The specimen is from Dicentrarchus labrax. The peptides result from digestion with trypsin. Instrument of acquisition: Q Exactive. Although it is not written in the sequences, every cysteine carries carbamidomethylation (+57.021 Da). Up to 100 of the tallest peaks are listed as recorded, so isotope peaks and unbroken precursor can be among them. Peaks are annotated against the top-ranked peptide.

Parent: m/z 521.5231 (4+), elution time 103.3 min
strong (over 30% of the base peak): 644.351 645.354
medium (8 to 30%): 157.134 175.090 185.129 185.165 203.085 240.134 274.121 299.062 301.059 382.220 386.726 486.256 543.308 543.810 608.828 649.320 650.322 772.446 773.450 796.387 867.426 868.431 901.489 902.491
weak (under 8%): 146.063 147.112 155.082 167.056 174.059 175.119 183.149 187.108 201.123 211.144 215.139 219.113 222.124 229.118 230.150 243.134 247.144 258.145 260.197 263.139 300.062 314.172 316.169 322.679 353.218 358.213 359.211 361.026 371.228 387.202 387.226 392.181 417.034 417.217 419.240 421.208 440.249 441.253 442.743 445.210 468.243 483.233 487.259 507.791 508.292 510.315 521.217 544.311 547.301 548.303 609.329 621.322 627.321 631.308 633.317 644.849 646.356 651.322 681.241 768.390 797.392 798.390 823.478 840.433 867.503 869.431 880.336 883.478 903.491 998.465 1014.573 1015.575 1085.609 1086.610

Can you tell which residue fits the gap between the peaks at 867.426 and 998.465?
The peaks are 131.039 apart, matching methionine (M) with residue mass 131.040.

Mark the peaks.
263.139 is y2, 419.240 is y3, 547.301 is y4, 644.351 is y5, 322.679 is y5(2+), 772.446 is y6, 386.726 is y6(2+), 901.489 is y7, 1014.573 is y8, 507.791 is y8(2+), 1085.609 is y9, 543.308 is y9(2+), 608.828 is y10(2+), 258.145 is b2, 371.228 is b3, 486.256 is b4, 649.320 is b5, 796.387 is b6, 867.426 is b7, 998.465 is b8, 627.321 is y5-NH3, 883.478 is y7-H2O, 240.134 is b2-H2O, 353.218 is b3-H2O, 468.243 is b4-H2O, 631.308 is b5-H2O, 230.150 is a2, 621.322 is a5, 768.390 is a6, 157.134 is AL-CO internal, 175.090 is AM-CO internal, 185.129 is AL internal, 201.123 is LD-CO internal, 203.085 is AM internal, 215.139 is EL-CO internal, 219.113 is FA internal, 229.118 is LD internal, 243.134 is EL internal, 274.121 is AMA internal, 314.172 is ALE internal, 316.169 is MAL internal, 382.220 is PQR internal, 392.181 is LDY internal, 445.210 is MALE internal, 510.315 is KPQR internal, 387.226 is y6(2+) isotope, 487.259 is b4 isotope, 508.292 is y8(2+) isotope, 543.810 is y9(2+) isotope, 544.311 is y9(2+) 2nd isotope, 548.303 is y4 isotope, 609.329 is y10(2+) isotope, 645.354 is y5 isotope, 646.356 is y5 2nd isotope, 650.322 is b5 isotope, 651.322 is b5 2nd isotope, 773.450 is y6 isotope, 797.392 is b6 isotope, 798.390 is b6 2nd isotope, 868.431 is b7 isotope, 869.431 is b7 2nd isotope, 902.491 is y7 isotope, 903.491 is y7 2nd isotope, 1015.575 is y8 isotope, 1086.610 is y9 isotope

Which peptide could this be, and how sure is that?
KELDYFAMALEKPQRPF
Probability correct: 99%